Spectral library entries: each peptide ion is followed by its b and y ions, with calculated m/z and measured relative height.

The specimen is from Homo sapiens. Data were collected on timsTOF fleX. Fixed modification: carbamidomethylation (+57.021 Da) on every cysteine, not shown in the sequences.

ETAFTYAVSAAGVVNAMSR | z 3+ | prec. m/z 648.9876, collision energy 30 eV
[
393.191;391 y3
449.203;457 b4
452.737;686 y9 2+
464.229;95 y4
488.256;1000 y10 2+
531.772;591 y11 2+
578.271;800 y5
677.340;638 y6
698.356;495 y14 2+
713.314;610 b6
776.408;210 y7
784.351;543 b7
833.430;876 y8
883.420;552 b8
904.467;724 y9
975.504;362 y10
1041.489;667 b10
1062.536;486 y11
1112.526;105 b11
1169.547;171 b12
1268.616;105 b13
]

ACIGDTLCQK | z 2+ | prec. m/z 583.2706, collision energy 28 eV
[
232.075;88 b2
275.171;357 y2
345.159;339 b3
402.181;308 b4
435.202;159 y3
548.286;344 y4
618.255;66 b6
649.334;234 y5
731.339;335 b7
764.361;185 y6
821.382;1000 y7
934.466;917 y8
]

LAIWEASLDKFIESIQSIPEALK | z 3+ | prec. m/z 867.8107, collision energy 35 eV
[
298.213;58 b3
443.256;570 y8 2+
484.292;391 b4
499.798;423 y9 2+
557.329;1000 y5
564.308;295 b10 2+
607.835;628 y11 2+
613.334;314 b5
670.413;346 y6
684.372;205 b6
757.445;391 y7
758.906;160 b13 2+
771.404;391 b7
802.422;385 b14 2+
859.472;442 y15 2+
885.504;622 y8
922.993;429 b16 2+
995.049;141 y18 2+
998.588;250 y9
1023.051;179 b18 2+
1059.570;404 y19 2+
1085.620;58 y10
1127.609;256 b10
1152.610;583 y20 2+
1214.663;224 y11
1274.678;244 b11
1387.762;147 b12
1603.837;58 b14
]

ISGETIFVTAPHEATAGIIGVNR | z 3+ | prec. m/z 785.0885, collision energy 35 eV
[
258.145;238 b3
387.187;504 b4
445.252;286 y4
488.235;282 b5
558.336;286 y5
601.319;177 b6
619.336;423 y12 2+
667.862;371 y13 2+
671.420;202 y6
691.851;411 b13 2+
703.381;379 y14 2+
727.370;161 b14 2+
728.441;202 y7
748.388;157 b7
753.905;391 y15 2+
799.478;234 y8
803.439;444 y16 2+
813.412;246 b16 2+
841.923;448 b17 2+
847.456;125 b8
876.973;1000 y17 2+
898.465;210 b18 2+
900.526;165 y9
933.515;262 y18 2+
948.504;40 b9
971.563;157 y10
984.039;972 y19 2+
1019.541;129 b10
1048.560;476 y20 2+
1077.071;532 y21 2+
1100.606;250 y11
1116.594;230 b11
1120.587;512 y22 2+
1237.665;137 y12
1334.718;129 y13
1405.755;89 y14
]

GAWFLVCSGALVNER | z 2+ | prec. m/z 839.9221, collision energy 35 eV
[
418.204;527 y3
462.214;250 b4
517.273;411 y4
575.298;322 b5
674.366;1000 b6
701.394;80 y6
758.416;625 y7
834.397;268 b7
845.448;518 y8
978.450;393 b9
1005.478;848 y9
1049.487;303 b10
1104.547;366 y10
1217.631;411 y11
]

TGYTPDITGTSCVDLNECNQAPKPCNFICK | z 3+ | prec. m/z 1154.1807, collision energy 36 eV
[
582.289;778 y9 2+
617.807;938 y10 2+
681.836;1000 y11 2+
748.351;728 b7
849.399;506 b8
938.422;432 y7
1357.095;506 y23 2+
1519.677;642 y26 2+
1570.201;395 y27 2+
]

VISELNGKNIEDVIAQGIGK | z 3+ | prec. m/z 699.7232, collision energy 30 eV
[
429.234;250 b4
450.761;561 y9 2+
502.298;291 y5
515.282;399 y10 2+
573.336;263 y6
656.841;541 b12 2+
686.420;453 y7
778.426;1000 y15 2+
785.488;95 y8
899.489;135 y17 2+
900.515;392 y9
943.005;527 y18 2+
1197.647;155 b11
1256.684;216 y12
]

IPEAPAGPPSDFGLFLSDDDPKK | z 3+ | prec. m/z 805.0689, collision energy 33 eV
[
340.187;523 b3
372.261;83 y3
402.690;779 y7 2+
411.224;330 b4
532.767;1000 y9 2+
579.314;550 b6
589.309;798 y10 2+
602.314;330 y5
617.819;459 y11 2+
636.335;706 b7
691.354;651 y12 2+
748.867;716 y13 2+
804.373;431 y7
917.457;477 y8
917.473;119 b10
917.947;541 y17 2+
1001.991;798 y19 2+
1032.500;193 b11
1037.510;165 y20 2+
1064.526;550 y9
1102.031;275 y21 2+
1150.558;752 y22 2+
1177.610;193 y10
1179.568;541 b12
1234.631;92 y11
1236.589;569 b13
]

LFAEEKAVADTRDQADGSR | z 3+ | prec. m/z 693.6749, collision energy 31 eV
[
319.172;430 y3
461.239;342 b4
503.239;1000 y9 2+
590.282;246 b5
681.324;518 y13 2+
718.377;509 b6
745.371;710 y14 2+
789.414;500 b7
809.893;412 y15 2+
874.414;79 y16 2+
880.926;772 b16 2+
888.483;307 b8
909.932;324 y17 2+
983.467;456 y18 2+
1074.547;281 b10
]

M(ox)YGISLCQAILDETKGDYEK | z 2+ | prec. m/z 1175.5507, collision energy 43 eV
[
481.212;250 b4
568.244;1000 b5
969.452;447 y8
1197.563;357 y10
1669.774;804 y14
]

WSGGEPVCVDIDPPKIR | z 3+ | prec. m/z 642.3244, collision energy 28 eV
[
363.219;136 y6 2+
419.761;1000 y7 2+
477.274;835 y8 2+
513.351;583 y4
526.809;233 y9 2+
606.824;447 y10 2+
610.404;641 y5
614.257;379 b6
704.884;718 y12 2+
713.325;495 b7
725.430;495 y6
797.917;708 y14 2+
826.427;505 y15 2+
838.515;757 y7
869.943;311 y16 2+
953.541;398 y8
1052.610;291 y9
1087.451;320 b10
1315.562;447 b12
]

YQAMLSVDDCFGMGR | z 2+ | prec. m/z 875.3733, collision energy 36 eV
[
363.166;440 b3
494.207;860 b4
793.391;460 b7
842.328;1000 y7
957.355;920 y8
1143.456;980 y10
1256.540;200 y11
1458.617;200 y13
1575.628;880 b14
]

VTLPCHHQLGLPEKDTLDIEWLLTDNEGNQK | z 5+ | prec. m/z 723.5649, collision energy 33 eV
[
446.236;486 y4
509.744;626 y9 2+
575.278;365 y5
628.832;878 b11 2+
689.321;430 y6
804.348;1000 y7
905.396;243 y8
913.965;561 b16 2+
1018.480;215 y9
1028.020;664 b18 2+
1084.562;701 b19 2+
1149.083;523 b20 2+
1242.123;477 b21 2+
]

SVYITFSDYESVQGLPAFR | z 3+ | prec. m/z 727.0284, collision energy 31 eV
[
350.171;497 b3
393.224;241 y3
394.724;414 y7 2+
463.255;466 b4
490.277;607 y4
552.296;309 y10 2+
564.303;272 b5
603.361;440 y5
633.828;450 y11 2+
660.383;523 y6
711.371;188 b6
788.441;1000 y7
798.403;152 b7
808.391;403 y14 2+
887.510;272 y8
913.430;105 b8
915.457;487 y16 2+
974.542;204 y9
996.989;194 y17 2+
1076.494;304 b9
1103.584;251 y10
1266.648;115 y11
]